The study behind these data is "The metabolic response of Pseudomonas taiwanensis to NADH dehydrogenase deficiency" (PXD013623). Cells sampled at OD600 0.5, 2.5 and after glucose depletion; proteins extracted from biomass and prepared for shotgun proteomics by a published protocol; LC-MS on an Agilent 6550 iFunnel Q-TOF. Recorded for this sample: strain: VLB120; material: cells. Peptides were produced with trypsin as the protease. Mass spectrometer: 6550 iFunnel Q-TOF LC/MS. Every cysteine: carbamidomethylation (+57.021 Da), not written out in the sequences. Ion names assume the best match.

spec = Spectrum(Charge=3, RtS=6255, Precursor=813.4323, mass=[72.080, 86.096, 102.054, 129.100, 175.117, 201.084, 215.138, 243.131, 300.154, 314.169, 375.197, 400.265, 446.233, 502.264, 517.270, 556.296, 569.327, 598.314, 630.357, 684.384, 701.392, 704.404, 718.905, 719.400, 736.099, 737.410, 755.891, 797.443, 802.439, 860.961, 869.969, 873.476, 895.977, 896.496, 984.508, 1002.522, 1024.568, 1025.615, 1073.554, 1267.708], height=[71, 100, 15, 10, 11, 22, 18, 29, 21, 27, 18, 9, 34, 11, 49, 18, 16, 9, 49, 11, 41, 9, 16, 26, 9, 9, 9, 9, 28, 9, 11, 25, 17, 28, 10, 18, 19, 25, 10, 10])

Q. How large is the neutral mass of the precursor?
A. Taking the proton mass 1.00728 off the m/z and then multiplying by 3 gives 2437.275 Da.

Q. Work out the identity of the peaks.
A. [(175.117, "y1 +R"), (375.197, "y3 +EA"), (446.233, "y4 +A"), (517.270, "y5 +A"), (630.357, "y6 +I"), (701.392, "y7 +A"), (802.439, "y8 +T"), (873.476, "y9 +A"), (1002.522, "y10 +E"), (1073.554, "y11 +A"), (243.131, "b2 +IE"), (314.169, "b3 +A"), (556.296, "b5 +LE"), (797.443, "b7 +LQ"), (1024.568, "b9 +NL"), (984.508, "y10-H2O"), (215.138, "a2"), (300.154, "int(EVA)"), (72.080, "immonium V"), (86.096, "immonium L/I"), (102.054, "immonium E")]

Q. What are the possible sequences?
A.
* IEALELQNLLEVAEATAIAAEAR (0.99)

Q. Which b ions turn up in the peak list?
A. b2, b3, b5, b7 and b9.